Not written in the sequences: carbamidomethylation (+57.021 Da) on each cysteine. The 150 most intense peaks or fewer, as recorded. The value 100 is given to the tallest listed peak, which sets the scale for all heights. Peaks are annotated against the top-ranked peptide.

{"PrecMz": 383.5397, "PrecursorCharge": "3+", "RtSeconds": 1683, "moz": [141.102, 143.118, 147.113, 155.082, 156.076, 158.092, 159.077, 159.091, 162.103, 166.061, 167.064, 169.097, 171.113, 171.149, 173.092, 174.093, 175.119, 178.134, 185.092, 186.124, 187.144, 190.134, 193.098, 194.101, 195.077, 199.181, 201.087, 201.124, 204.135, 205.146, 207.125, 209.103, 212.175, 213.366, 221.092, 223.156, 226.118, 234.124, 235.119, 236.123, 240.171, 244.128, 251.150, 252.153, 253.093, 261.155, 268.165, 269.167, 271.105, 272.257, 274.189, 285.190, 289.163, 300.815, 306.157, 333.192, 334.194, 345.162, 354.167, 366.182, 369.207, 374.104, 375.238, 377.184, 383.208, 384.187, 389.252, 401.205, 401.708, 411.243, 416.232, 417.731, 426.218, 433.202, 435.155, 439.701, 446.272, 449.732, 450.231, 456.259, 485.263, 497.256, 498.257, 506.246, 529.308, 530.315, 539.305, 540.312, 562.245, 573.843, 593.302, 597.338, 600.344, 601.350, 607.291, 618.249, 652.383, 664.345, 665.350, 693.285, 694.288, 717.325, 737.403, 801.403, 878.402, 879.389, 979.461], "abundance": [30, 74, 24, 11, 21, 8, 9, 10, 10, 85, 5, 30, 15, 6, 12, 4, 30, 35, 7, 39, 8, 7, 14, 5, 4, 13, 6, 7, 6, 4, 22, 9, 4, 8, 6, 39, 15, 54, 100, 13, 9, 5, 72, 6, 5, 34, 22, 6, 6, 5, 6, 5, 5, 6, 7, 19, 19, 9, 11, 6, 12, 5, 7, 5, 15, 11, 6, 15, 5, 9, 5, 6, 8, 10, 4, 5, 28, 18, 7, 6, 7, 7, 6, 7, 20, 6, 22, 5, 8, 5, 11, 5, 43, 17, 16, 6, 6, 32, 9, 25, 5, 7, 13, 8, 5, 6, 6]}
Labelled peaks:
y1-NH3 158.09
y1 175.12
a2 223.16
b2 251.15
b2 13C 252.15
y7-CH4SO^2 369.21
y3 375.24
y7^2 401.21
y7^2 13C 401.71
y8-CH4SO^2 417.73
y4 446.27
y8^2 449.73
y8^2 13C 450.23
b4 485.26
y5-CH4SO 529.31
y5-CH4SO 13C 530.32
y5 593.30
y6-CH4SO 600.34
y6-CH4SO 13C 601.35
y6 664.35
y6 13C 665.35
y7-CH4SO 737.40
y7 801.40
Sequence: LHPHAM(+15.99)ASLR (secure)
Share of listed intensity explained: 27%
Backbone bonds with an ion: 7 of 9
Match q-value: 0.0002
Protein match: All-trans-retinol 13,14-reductase (Retsat, Q8VHE9)
Location: 543-552
Organism: Rattus norvegicus

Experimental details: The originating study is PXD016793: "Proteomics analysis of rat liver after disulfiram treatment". The sample material stems from Rattus norvegicus. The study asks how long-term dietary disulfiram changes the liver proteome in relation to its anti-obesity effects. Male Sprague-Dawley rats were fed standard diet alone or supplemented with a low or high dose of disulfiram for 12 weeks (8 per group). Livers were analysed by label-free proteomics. The sample: strain: Sprague-Dawley; material: liver; treatment: disulfiram; dose: 100 mg/kg body weight; medium: standard diet; time: 12 weeks. Digest: trypsin. Spectra were acquired by HCD fragmentation; the instrument was Q Exactive.